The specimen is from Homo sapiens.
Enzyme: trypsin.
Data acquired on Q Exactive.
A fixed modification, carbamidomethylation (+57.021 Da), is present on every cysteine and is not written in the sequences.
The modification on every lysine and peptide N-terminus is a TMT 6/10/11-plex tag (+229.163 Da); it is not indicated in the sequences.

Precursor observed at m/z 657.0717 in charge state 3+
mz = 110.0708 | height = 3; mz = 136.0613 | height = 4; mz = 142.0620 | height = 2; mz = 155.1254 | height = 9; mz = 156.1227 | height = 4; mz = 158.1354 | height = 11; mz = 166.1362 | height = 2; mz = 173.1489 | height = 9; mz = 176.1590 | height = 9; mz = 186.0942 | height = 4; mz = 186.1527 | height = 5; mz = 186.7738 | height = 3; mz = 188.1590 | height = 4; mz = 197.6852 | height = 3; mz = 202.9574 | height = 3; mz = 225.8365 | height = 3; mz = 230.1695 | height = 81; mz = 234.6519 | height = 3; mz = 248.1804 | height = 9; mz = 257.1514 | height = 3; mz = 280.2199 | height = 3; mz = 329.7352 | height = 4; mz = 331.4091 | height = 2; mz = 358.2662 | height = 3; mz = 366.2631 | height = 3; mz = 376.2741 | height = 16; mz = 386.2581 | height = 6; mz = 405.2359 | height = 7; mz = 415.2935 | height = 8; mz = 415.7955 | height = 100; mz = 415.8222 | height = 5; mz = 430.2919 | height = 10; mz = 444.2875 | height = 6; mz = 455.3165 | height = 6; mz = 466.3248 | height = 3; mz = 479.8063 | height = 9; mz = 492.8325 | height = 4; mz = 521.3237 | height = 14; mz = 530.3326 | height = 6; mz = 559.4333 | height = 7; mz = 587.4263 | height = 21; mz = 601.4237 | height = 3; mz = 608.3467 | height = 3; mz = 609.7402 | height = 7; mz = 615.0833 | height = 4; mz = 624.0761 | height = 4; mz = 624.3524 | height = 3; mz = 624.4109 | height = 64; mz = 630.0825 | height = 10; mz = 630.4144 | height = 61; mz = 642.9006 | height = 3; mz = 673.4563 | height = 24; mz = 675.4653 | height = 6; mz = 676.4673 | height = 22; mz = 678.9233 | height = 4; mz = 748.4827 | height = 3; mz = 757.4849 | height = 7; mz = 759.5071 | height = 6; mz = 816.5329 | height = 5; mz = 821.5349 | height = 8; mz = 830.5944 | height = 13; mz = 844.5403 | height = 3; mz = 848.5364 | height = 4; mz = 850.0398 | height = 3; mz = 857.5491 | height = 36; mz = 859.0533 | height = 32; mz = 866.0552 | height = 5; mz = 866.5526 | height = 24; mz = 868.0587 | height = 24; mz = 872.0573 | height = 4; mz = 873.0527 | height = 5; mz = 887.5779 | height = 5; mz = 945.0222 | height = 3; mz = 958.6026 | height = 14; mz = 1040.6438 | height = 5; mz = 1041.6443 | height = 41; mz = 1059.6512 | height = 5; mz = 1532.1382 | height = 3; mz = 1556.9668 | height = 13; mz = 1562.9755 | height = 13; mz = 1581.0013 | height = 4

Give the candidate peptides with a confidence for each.
KATGAAT[+79.9663]PKK
Estimated confidence: high, 99%
Close rivals: none

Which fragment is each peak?
415.7955 y3^2; 230.1695 tag ion; 624.4109 p-H3PO4^3; 1041.6443 b7-H3PO4; 587.4263 b1; 376.2741 y1; 521.3237 b7-H3PO4^2; 958.6026 b6; 479.8063 b6^2; 559.4333 a1; 759.5071 b3; 444.2875 b5^2; 816.5329 b4; 329.7352 b2^2; 492.8325 y5-H3PO4^2; 748.4827 b9-H3PO4^2; 642.9006 y9-H3PO4^2; 358.2662 y1-H2O